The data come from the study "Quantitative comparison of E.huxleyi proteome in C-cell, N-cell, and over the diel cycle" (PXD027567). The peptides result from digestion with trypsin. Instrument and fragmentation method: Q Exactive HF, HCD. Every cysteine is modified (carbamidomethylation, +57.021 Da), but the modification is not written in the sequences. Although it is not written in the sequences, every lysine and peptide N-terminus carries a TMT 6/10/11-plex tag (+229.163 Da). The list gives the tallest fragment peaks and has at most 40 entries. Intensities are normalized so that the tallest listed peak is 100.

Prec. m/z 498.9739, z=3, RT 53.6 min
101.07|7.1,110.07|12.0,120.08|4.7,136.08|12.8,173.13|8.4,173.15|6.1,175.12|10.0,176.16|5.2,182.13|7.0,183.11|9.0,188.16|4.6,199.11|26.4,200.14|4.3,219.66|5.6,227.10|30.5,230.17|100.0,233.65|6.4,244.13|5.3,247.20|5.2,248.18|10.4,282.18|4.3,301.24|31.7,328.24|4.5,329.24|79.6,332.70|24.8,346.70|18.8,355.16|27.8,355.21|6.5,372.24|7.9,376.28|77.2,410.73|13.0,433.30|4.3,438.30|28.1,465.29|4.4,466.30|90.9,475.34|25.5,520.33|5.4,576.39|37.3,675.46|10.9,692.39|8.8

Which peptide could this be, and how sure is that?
{"VHPEQVTVK": 0.99}

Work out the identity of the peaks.
101.07 Imm-Q, 110.07 Imm-H, 199.11 PE-CO internal, 227.10 PE internal, 230.17 whole tag, 233.65 b2^2+, 282.18 b3^2+, 301.24 a1, 329.24 b1, 346.70 b4^2+, 355.16 PEQ internal, 376.28 y1, 410.73 b5^2+, 438.30 a2, 466.30 b2, 475.34 y2, 576.39 y3, 675.46 y4, 692.39 b4

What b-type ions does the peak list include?
b1, b2, b3, b4 and b5.

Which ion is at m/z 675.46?
At m/z 675.46: y4, corresponding to the last 4 residues (VTVK), charge 1+.